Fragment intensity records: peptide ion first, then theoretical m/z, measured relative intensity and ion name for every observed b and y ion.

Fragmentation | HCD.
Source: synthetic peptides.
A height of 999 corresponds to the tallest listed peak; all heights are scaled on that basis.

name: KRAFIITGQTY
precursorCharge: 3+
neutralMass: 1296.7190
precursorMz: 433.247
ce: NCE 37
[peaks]
picco 182.081 int. 999 y1; picco 252.158 int. 30 b4++; picco 283.129 int. 190 y2; picco 285.203 int. 40 b2
picco 308.700 int. 50 b5++; picco 356.240 int. 40 b3; picco 415.766 int. 30 b7++; picco 444.277 int. 60 b8++
picco 503.309 int. 200 b4; picco 616.393 int. 549 b5; picco 729.477 int. 290 b6; picco 830.525 int. 50 b7
picco 887.546 int. 140 b8; picco 1015.605 int. 50 b9

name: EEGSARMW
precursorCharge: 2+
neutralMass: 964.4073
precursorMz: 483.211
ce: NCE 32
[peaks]
picco 205.097 int. 170 y1; picco 259.092 int. 70 b2; picco 325.658 int. 50 y5++; picco 336.138 int. 60 y2
picco 354.168 int. 20 y6++; picco 492.239 int. 240 y3; picco 563.276 int. 500 y4; picco 630.284 int. 20 b6
picco 650.308 int. 200 y5; picco 707.329 int. 999 y6; picco 836.372 int. 60 y7

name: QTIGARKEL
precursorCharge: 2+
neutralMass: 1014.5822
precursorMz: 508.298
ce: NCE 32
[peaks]
picco 132.102 int. 50 y1; picco 230.114 int. 150 b2; picco 337.203 int. 130 y6++; picco 343.198 int. 20 b3
picco 389.239 int. 30 y3; picco 393.745 int. 140 y7++; picco 442.751 int. 240 b8++; picco 444.269 int. 60 y8++
picco 545.341 int. 80 y4; picco 616.378 int. 110 y5; picco 627.357 int. 40 b6; picco 673.399 int. 999 y6
picco 755.452 int. 20 b7; picco 786.483 int. 739 y7; picco 884.495 int. 10 b8; picco 887.531 int. 160 y8

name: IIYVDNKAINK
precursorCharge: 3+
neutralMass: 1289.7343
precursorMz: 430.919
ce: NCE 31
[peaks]
picco 147.113 int. 471 y1; picco 227.175 int. 303 b2; picco 261.156 int. 292 y2; picco 344.211 int. 157 y6++
picco 374.240 int. 112 y3; picco 390.239 int. 34 b3; picco 401.725 int. 213 y7++; picco 445.277 int. 247 y4
picco 451.259 int. 382 y8++; picco 459.258 int. 45 b8++; picco 532.790 int. 999 y9++; picco 573.372 int. 79 y5
picco 589.332 int. 382 y10++; picco 687.415 int. 168 y6; picco 802.442 int. 741 y7; picco 901.510 int. 314 y8
picco 1064.573 int. 56 y9

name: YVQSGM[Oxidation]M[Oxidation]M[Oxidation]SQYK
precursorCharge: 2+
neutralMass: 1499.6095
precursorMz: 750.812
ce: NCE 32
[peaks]
picco 147.113 int. 410 y1; picco 263.139 int. 848 b2; picco 310.176 int. 602 y2; picco 391.198 int. 465 b3
picco 410.172 int. 27 y6++; picco 438.235 int. 137 y3; picco 478.230 int. 68 b4; picco 483.690 int. 55 y7++
picco 512.201 int. 96 y8++; picco 525.267 int. 438 y4; picco 555.717 int. 96 y9++; picco 619.746 int. 246 y10++
picco 669.280 int. 41 y11++; picco 672.302 int. 274 y5; picco 819.338 int. 274 y6; picco 829.322 int. 41 b7
picco 966.373 int. 110 y7; picco 1023.394 int. 397 y8; picco 1110.426 int. 999 y9; picco 1238.485 int. 301 y10
picco 1337.553 int. 27 y11

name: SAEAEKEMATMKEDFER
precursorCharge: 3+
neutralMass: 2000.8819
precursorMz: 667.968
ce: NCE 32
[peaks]
picco 159.076 int. 979 b2; picco 175.119 int. 380 y1; picco 226.119 int. 20 y3++; picco 288.119 int. 480 b3
picco 304.162 int. 40 y2; picco 359.156 int. 150 b4; picco 373.172 int. 30 b7++; picco 412.201 int. 300 y6++
picco 451.230 int. 480 y3; picco 477.721 int. 130 y7++; picco 488.199 int. 80 b5; picco 524.734 int. 20 b10++
picco 528.245 int. 170 y8++; picco 563.763 int. 90 y9++; picco 566.257 int. 420 y4; picco 616.294 int. 30 b6
picco 629.284 int. 160 y10++; picco 654.302 int. 20 b12++; picco 693.805 int. 230 y11++; picco 695.299 int. 999 y5
picco 718.823 int. 50 b13++; picco 745.336 int. 160 b7; picco 757.853 int. 440 y12++; picco 776.337 int. 60 b14++
picco 822.374 int. 350 y13++; picco 823.394 int. 709 y6; picco 849.871 int. 40 b15++; picco 857.892 int. 549 y14++
picco 914.392 int. 110 b16++; picco 922.414 int. 440 y15++; picco 947.414 int. 100 b9; picco 954.435 int. 270 y7
picco 957.932 int. 40 y16++; picco 1048.462 int. 80 b10; picco 1055.483 int. 260 y8; picco 1126.520 int. 170 y9
picco 1179.502 int. 40 b11; picco 1257.560 int. 130 y10; picco 1386.603 int. 120 y11

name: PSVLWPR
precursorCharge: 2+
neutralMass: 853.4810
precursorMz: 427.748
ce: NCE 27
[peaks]
picco 175.119 int. 120 y1; picco 185.092 int. 300 b2; picco 272.172 int. 90 y2; picco 284.160 int. 210 b3
picco 397.245 int. 70 b4; picco 458.251 int. 280 y3; picco 571.335 int. 549 y4; picco 670.404 int. 539 y5
picco 757.436 int. 999 y6

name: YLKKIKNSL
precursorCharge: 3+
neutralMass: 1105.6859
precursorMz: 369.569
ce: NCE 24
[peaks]
picco 132.102 int. 255 y1; picco 219.134 int. 96 y2; picco 267.176 int. 21 b4++; picco 277.155 int. 117 b2
picco 287.682 int. 42 y5++; picco 323.718 int. 53 b5++; picco 333.177 int. 21 y3; picco 351.729 int. 53 y6++
picco 387.765 int. 53 b6++; picco 415.777 int. 606 y7++; picco 444.787 int. 117 b7++; picco 461.272 int. 149 y4
picco 472.319 int. 999 y8++; picco 488.303 int. 744 b8++; picco 533.345 int. 42 b4; picco 574.356 int. 117 y5
picco 646.429 int. 21 b5; picco 702.451 int. 191 y6

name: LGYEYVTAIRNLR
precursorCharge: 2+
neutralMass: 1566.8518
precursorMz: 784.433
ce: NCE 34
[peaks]
picco 171.113 int. 91 b2; picco 175.119 int. 999 y1; picco 288.203 int. 182 y2; picco 334.176 int. 272 b3
picco 402.246 int. 182 y3; picco 463.219 int. 272 b4; picco 471.796 int. 91 y8++; picco 553.327 int. 454 y9++
picco 699.380 int. 182 y11++; picco 727.891 int. 182 y12++; picco 843.516 int. 91 y7; picco 942.584 int. 91 y8
picco 1105.648 int. 91 y9; picco 1393.747 int. 91 b12

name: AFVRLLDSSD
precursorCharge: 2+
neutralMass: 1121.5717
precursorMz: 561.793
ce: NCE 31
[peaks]
picco 134.045 int. 519 y1; picco 219.113 int. 380 b2; picco 221.077 int. 999 y2; picco 294.187 int. 10 b5++
picco 308.109 int. 160 y3; picco 318.181 int. 40 b3; picco 350.729 int. 30 b6++; picco 408.242 int. 100 b7++
picco 423.136 int. 80 y4; picco 451.758 int. 70 b8++; picco 474.282 int. 220 b4; picco 536.220 int. 30 y5
picco 587.366 int. 210 b5; picco 649.304 int. 20 y6; picco 700.450 int. 809 b6; picco 805.405 int. 180 y7
picco 815.477 int. 959 b7; picco 902.509 int. 639 b8; picco 904.473 int. 450 y8; picco 989.541 int. 260 b9
picco 1051.542 int. 40 y9

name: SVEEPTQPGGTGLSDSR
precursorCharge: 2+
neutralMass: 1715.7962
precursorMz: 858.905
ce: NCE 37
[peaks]
picco 175.119 int. 50 y1; picco 187.108 int. 280 b2; picco 262.151 int. 569 y2; picco 316.150 int. 140 b3
picco 377.178 int. 30 y3; picco 445.193 int. 40 b4; picco 464.210 int. 50 y4; picco 473.733 int. 50 y10++
picco 577.294 int. 20 y5; picco 634.315 int. 70 y6; picco 735.363 int. 30 y7; picco 792.385 int. 50 y8
picco 849.406 int. 80 y9; picco 946.459 int. 999 y10; picco 1074.517 int. 40 y11; picco 1175.565 int. 50 y12
picco 1272.618 int. 250 y13; picco 1401.661 int. 20 y14; picco 1530.703 int. 10 y15